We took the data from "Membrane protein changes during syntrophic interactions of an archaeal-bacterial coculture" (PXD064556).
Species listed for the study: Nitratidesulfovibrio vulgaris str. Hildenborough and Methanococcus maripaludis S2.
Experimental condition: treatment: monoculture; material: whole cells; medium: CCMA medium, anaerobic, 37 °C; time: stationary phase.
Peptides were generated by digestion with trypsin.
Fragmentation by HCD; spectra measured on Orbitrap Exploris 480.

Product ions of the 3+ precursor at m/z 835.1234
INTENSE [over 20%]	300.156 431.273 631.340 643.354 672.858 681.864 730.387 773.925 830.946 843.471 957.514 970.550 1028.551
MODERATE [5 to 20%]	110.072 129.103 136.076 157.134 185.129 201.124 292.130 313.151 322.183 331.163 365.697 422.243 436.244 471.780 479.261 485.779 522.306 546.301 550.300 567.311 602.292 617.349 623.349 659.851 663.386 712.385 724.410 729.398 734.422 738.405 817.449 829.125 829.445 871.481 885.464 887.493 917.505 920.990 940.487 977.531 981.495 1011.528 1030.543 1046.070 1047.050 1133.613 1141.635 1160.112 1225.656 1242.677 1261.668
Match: ALDIHLAHVYQTLANISPDGARK 99%
Mods: none | Formula: C111H179N33O33 | Explained intensity: 90% | Bonds covered: 18 of 22 | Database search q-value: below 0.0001 | Protein match: A-type ATP synthase subunit C (atpC, Q6LYE9) | Residues: 109-131 | Organism: Methanococcus maripaludis
Assigned peaks: y7 730.387, b12-H2O(2+) 672.858, b12(2+) 681.864, y6 643.354, y10 1028.551, y9 957.514, b11(2+) 631.340, y4 431.273, y8 843.471, b14(2+) 773.925, b15(2+) 830.946, b3 300.156, b9 970.550, b13-H2O(2+) 729.398, b8 871.481, y1-H2O 129.103, b8(2+) 436.244, b9(2+) 485.779, b10 1133.613, b13(2+) 738.405, y11 1141.635, b6 663.386, b5 550.300, a2 157.134, y19(2+) 1046.070, parent-NH3(3+) 829.445, b10(2+) 567.311, b16(2+) 887.493, b7 734.422, y12 1242.677, b2 185.129, Imm-Y 136.076, y18(2+) 977.531, y10-NH3 1011.528, y17(2+) 920.990, Imm-H 110.072, y16(2+) 885.464, y7(2+) 365.697, y5 546.301, y9-NH3 940.487, b11 1261.668, y6(2+) 322.183, internal IS 201.124, a5 522.306, internal YQ 292.130, parent-H2O(3+) 829.125, y12-NH3 1225.656, y21(2+) 1160.112, y9(2+) 479.261, y8(2+) 422.243